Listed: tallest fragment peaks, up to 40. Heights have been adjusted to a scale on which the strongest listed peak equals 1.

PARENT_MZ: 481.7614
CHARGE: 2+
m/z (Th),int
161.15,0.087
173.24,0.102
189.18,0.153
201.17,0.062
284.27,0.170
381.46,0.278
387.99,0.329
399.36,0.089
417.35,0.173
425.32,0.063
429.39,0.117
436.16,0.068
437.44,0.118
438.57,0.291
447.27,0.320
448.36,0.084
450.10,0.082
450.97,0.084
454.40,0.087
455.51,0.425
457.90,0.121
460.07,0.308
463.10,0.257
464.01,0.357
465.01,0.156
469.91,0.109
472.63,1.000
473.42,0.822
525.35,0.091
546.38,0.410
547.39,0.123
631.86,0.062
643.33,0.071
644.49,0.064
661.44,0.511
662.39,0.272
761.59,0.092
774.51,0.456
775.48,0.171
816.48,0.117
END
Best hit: STLDVGKDK, probability 99%
Modifications: none; Chemical formula: C40H71N11O16; Monoisotopic mass: 961.5080 Da; Intensity explained: 56%; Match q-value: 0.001; Measured neutral mass: 961.508 Da
Fragment ions: 447.27 [y4], 546.38 [y5], 661.44 [y6], 774.51 [y7], 387.99 [y7 2+], 438.57 [y8 2+], 189.18 [b2], 417.35 [b4], 816.48 [b8], 643.33 [y6-H2O], 284.27 [b3-H2O], 399.36 [b4-H2O], 161.15 [a2], 429.39 [y4-H2O or y8-H2O 2+], 472.63 [p-H2O 2+], 448.36 [y4 isotope], 547.39 [y5 isotope], 662.39 [y6 isotope], 775.48 [y7 isotope]

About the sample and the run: Species in the dataset: Bathymodiolus thermophilus and Bathymodiolus azoricus. Experimental condition: material: gill tissue. The enzyme used for digestion was trypsin. Low-resolution MS/MS; allow 0.5 m/z on fragment masses.